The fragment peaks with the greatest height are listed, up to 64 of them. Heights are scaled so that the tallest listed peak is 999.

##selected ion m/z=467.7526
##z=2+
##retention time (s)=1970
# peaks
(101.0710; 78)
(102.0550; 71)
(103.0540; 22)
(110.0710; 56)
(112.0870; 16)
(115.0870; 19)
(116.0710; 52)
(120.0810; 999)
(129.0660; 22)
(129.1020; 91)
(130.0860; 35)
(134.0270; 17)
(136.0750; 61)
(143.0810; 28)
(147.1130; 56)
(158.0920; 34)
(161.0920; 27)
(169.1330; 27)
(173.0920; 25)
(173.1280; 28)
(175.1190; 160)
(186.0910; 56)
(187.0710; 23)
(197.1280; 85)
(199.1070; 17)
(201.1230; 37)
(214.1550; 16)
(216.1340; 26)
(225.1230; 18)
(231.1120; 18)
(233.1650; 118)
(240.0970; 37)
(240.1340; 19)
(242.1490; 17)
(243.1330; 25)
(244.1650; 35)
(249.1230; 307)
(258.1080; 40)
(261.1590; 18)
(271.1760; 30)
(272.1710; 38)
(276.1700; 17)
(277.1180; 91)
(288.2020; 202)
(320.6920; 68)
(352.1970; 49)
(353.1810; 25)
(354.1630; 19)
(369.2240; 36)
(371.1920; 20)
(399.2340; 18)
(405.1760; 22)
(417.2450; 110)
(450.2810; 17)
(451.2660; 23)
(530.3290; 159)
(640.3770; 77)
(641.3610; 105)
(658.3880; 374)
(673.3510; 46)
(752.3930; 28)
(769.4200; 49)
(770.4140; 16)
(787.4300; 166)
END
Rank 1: FEQLELR, 0.99
Elemental formula: C42H67N11O13 | Calculated mass: 933.4920 Da | Error: -1.4 ppm | Explained intensity: 72% | Cleavages seen: 6 of 6 | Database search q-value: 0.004 | Observed mass: 933.491 Da
Annotated peaks: imm(Q) at 101.0710; imm(E) at 102.0550; imm(R-17) at 112.0870; imm(F) at 120.0810; y1-17 at 158.0920; y1 at 175.1190; internal QL-28 at 214.1550; internal LE-18 at 225.1230; internal EQ-18 at 240.0970; internal QL at 242.1490; internal LE at 243.1330; a2 at 249.1230; internal EQ at 258.1080; y2-17 at 271.1760; b2 at 277.1180; y2 at 288.2020; y5-18(2+) at 320.6920; internal EQL-18 at 353.1810; internal EQL at 371.1920; y3-18 at 399.2340; b3 at 405.1760; y3 at 417.2450; y4 at 530.3290; y5-18 at 640.3770; y5-17 at 641.3610; y5 at 658.3880; y6-18 at 769.4200; y6 at 787.4300

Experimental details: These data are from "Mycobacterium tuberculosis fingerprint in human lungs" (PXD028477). The study's record names Homo sapiens and Mycobacterium tuberculosis H37Rv. Conditions of this sample: material: exhaled breath condensate; extract: total protein, trypsin digest. Cleaved with trypsin. Measured on Q Exactive HF-X.